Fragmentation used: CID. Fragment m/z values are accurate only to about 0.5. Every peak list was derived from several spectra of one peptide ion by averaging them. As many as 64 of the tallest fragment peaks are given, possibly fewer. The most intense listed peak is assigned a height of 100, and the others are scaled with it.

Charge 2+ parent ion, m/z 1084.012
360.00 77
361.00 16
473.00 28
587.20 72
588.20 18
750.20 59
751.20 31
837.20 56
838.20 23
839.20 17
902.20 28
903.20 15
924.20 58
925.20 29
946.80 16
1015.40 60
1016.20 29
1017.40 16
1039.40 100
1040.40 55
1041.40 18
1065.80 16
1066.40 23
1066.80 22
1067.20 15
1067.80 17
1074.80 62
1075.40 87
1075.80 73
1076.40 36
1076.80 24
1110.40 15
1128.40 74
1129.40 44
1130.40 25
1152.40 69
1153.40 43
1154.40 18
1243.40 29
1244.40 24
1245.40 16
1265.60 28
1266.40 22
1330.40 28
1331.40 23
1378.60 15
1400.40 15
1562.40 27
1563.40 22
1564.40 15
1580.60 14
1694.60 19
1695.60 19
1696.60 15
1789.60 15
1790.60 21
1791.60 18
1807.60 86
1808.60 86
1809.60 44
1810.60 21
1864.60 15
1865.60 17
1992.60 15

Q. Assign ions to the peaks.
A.
- y3, 360.00
- y4, 473.00
- y5, 587.20
- y6, 750.20
- y7, 837.20
- y8, 924.20
- y9, 1039.40
- y10, 1152.40
- y11, 1265.60
- y12, 1378.60
- y14, 1580.60
- y17 2+, 946.80
- b8, 902.20
- b9, 1015.40
- b10, 1128.40
- b11, 1243.40
- b12, 1330.40
- b15, 1694.60
- b16, 1807.60
- b17, 1864.60
- b18, 1992.60
- b10-H2O, 1110.40
- b16-H2O, 1789.60
- b16-NH3, 1790.60
- prec-H2O 2+, 1074.80
- prec-NH3 2+, 1075.80
- y3 isotope, 361.00
- y5 isotope, 588.20
- y6 isotope, 751.20
- y7 isotope, 838.20
- b8 isotope, 903.20
- y8 isotope, 925.20
- y9 isotope, 1040.40
- b10 isotope, 1129.40
- y10 isotope, 1153.40
- b11 isotope, 1244.40
- y11 isotope, 1266.40
- b12 isotope, 1331.40
- b16-NH3 isotope, 1791.60
- b16 isotope, 1808.60
- b17 isotope, 1865.60

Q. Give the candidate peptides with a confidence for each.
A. DC[+57.0215]PVDMALLLDSSYNIGQR
Assignment confidence: 0.99